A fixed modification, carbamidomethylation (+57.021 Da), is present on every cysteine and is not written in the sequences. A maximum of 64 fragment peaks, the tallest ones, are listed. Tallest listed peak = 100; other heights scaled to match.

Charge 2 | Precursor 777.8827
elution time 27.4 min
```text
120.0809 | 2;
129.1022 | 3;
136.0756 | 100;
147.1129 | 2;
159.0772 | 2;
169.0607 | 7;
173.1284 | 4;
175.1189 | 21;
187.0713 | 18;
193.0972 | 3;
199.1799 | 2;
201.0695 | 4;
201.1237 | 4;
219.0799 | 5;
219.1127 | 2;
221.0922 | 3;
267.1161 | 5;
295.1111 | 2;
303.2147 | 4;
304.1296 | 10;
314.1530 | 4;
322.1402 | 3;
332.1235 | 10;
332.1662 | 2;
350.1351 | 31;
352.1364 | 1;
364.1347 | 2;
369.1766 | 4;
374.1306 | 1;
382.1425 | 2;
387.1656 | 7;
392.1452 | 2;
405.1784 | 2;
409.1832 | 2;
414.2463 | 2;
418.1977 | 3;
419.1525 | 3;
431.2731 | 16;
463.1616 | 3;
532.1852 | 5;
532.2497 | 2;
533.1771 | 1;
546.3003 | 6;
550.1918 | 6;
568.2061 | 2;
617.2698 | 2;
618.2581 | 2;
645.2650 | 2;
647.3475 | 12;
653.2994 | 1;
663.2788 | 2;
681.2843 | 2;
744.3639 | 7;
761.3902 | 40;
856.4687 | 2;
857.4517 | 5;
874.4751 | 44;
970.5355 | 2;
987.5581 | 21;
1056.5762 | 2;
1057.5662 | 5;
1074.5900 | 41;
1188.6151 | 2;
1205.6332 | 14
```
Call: EGYMSLLNTDQKR (99%)
PTMs: none; Chemical formula: C65H107N19O23S; Calculated monoisotopic mass: 1553.7508 Da; Cleavages seen: 11 of 12; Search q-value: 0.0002; Residues the ladder does not order: E1-G2
What each peak is: 136.0756 is immonium Y; 159.0772 is a2; 169.0607 is b2-H2O; 173.1284 is int(SL-CO); 175.1189 is y1; 187.0713 is b2; 193.0972 is int(GY-CO); 201.0695 is int(MS-H2O); 201.1237 is int(SL); 219.0799 is int(MS); 221.0922 is int(GY); 267.1161 is int(YM-CO); 295.1111 is int(YM); 303.2147 is y2; 314.1530 is int(MSL-H2O); 322.1402 is a3; 332.1235 is b3-H2O; 332.1662 is int(MSL); 350.1351 is b3; 364.1347 is int(YMS-H2O); 382.1425 is int(YMS); 414.2463 is y3-NH3; 431.2731 is y3; 463.1616 is b4-H2O; 546.3003 is y4; 550.1918 is b5-H2O; 568.2061 is b5; 647.3475 is y5; 663.2788 is b6-H2O; 744.3639 is y6-NH3; 761.3902 is y6; 856.4687 is y7-H2O; 857.4517 is y7-NH3; 874.4751 is y7; 970.5355 is y8-NH3; 987.5581 is y8; 1056.5762 is y9-H2O; 1057.5662 is y9-NH3; 1074.5900 is y9; 1188.6151 is y10-NH3; 1205.6332 is y10

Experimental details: Peptides were produced with trypsin as the protease. Precursors were fragmented using HCD; instrument: Q Exactive HF.